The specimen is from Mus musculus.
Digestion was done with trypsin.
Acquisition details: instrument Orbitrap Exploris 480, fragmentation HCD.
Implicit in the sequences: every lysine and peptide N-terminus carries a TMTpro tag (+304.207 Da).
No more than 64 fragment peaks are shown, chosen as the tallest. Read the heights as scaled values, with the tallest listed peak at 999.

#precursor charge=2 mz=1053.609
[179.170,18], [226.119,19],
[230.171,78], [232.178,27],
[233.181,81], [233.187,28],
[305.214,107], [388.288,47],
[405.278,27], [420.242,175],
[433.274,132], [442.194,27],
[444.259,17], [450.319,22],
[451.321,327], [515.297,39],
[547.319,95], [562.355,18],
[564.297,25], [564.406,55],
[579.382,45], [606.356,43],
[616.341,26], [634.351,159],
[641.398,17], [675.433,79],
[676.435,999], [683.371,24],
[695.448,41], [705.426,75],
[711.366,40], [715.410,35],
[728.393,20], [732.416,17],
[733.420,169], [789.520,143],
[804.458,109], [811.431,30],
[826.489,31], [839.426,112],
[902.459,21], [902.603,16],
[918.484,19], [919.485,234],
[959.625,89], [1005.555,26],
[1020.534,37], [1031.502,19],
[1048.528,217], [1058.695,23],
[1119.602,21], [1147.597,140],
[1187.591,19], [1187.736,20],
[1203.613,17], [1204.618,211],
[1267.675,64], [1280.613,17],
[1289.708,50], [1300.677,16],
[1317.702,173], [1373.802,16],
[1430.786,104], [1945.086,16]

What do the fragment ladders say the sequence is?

Given a precursor m/z of 1053.609 and a charge of 2+, the neutral mass equals 2105.203 Da.

With water plus a proton (19.018) as the starting point, the y ladder from the C-terminus reads:
y1 451.321: +432.303 = K(+304.21)
y2 579.382: +128.061 = Q
y3 676.435: +97.053 = P
y4 789.520: +113.085 = L/I
y5 902.603: +113.083 = L/I
y6 959.625: +57.022 = G
y7 1058.695: +99.070 = V
y8 1187.736: +129.041 = E
y? 1373.802: +186.066 = tentatively W, or A + D, or E + G, order unknown
MH+ minus the last y ion: 732.41 = a gap of unknown composition

From a start of one proton (1.007), the b ions read from the N-terminal end:
b1 433.274: +432.267 = Q with the terminal +304.21
b2 547.319: +114.045 = N
b3 634.351: +87.032 = S
b4 733.420: +99.069 = V
b5 804.458: +71.038 = A
b6 919.485: +115.027 = D
b7 1048.528: +129.043 = E
b8 1147.597: +99.069 = V
b9 1204.618: +57.021 = G
b10 1317.702: +113.084 = L/I
b11 1430.786: +113.084 = L/I
Going from the last b ion to the whole peptide (MH+ minus water): 657.41 = a gap of unknown composition

QNSVADEVGLLPQK is the matched peptide, and its calculated mass is 2105.198 Da. These steps cannot tell L from I.

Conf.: 0.99
Fragment annotation: 226.119: int(PQ); 305.214: whole tag; 405.278: a1; 433.274: b1; 451.321: y1; 547.319: b2; 562.355: y2-NH3; 579.382: y2; 606.356: a3; 616.341: b3-H2O; 634.351: b3; 676.435: y3; 705.426: a4; 715.410: b4-H2O; 733.420: b4; 789.520: y4; 804.458: b5; 902.459: b6-NH3; 902.603: y5; 919.485: b6; 959.625: y6; 1020.534: a7; 1031.502: b7-NH3; 1048.528: b7; 1058.695: y7; 1119.602: a8; 1147.597: b8; 1187.591: b9-NH3; 1187.736: y8; 1204.618: b9; 1289.708: a10; 1300.677: b10-NH3; 1317.702: b10; 1373.802: y10; 1430.786: b11